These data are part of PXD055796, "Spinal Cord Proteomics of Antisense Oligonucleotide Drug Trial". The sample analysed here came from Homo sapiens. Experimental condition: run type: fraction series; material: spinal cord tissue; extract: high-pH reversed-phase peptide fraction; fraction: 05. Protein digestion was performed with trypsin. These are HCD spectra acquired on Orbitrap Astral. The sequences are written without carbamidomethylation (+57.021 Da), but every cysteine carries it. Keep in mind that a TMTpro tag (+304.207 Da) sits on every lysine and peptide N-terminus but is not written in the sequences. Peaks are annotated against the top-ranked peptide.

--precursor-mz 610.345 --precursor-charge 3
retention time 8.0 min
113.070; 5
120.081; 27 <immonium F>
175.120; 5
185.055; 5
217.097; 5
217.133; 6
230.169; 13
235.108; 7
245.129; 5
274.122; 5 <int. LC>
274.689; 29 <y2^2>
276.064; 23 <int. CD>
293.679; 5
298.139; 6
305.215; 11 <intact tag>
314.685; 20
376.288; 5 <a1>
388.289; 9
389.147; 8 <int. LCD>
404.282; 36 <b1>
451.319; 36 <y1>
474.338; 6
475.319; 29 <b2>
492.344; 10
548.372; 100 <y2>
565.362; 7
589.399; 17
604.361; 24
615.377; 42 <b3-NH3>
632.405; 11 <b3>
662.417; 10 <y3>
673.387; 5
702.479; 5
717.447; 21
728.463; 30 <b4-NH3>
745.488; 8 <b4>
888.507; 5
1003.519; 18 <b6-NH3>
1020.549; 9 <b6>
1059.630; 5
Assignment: VAR(+0.98)LCDFNPK 0.90
Share of listed intensity explained: 69%
Bonds covered: 8 of 9
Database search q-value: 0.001
Protein match: Clathrin light chain A (CLTA, P09496)
Location: 214-223
Organism: Homo sapiens
Measured neutral mass: 1828.013 Da